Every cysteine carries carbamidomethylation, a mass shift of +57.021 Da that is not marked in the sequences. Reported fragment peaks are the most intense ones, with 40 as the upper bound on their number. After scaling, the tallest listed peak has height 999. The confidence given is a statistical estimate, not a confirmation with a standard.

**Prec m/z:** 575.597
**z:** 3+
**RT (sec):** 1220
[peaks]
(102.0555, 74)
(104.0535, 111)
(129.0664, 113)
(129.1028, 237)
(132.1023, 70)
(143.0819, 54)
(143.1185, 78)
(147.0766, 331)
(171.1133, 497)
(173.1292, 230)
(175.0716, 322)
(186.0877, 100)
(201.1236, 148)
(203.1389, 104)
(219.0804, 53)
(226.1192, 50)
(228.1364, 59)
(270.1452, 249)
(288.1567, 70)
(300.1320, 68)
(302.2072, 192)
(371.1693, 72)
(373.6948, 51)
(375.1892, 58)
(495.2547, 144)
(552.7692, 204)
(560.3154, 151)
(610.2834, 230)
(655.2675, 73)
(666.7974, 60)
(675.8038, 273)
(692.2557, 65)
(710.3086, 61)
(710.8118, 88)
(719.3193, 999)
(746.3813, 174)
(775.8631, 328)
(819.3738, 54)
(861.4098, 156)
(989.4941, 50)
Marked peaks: 560.3154 = y5 | 746.3813 = y7 +GE | 373.6948 = y7 2+ | 861.4098 = y8 +D | 495.2547 = y9 2+ +K | 552.7692 = y10 2+ +D | 610.2834 = y11 2+ +D | 675.8038 = y12 2+ +M | 719.3193 = y13 2+ +S | 775.8631 = y14 2+ +L | 819.3738 = y15 2+ +S | 175.0716 = b2 +SS | 288.1567 = b3 +L | 375.1892 = b4 +S | 129.1028 = y1-H2O | 666.7974 = y12-H2O 2+ | 710.3086 = y13-H2O 2+ | 710.8118 = y13-NH3 2+ | 270.1452 = b3-H2O | 147.0766 = a2 | 129.0664 = int(GA) | 173.1292 = int(SL-CO) | 201.1236 = int(SL) | 219.0804 = int(SM) | 102.0555 = E immonium | 104.0535 = M immonium
Top candidate: SSLSMDDKDGEGAREK
Confidence: almost certain, 99%
Modified residues: none
Chemical formula: C67H113N21O30S
Calculated monoisotopic mass: 1723.7683 Da
Backbone bonds with an ion: 10 of 15
Precursor neutral mass: 1723.769 Da

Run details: Origin (species): Marchantia polymorpha. Protease for the digest: trypsin. Instrument used: Q Exactive. Fragmentation used: HCD.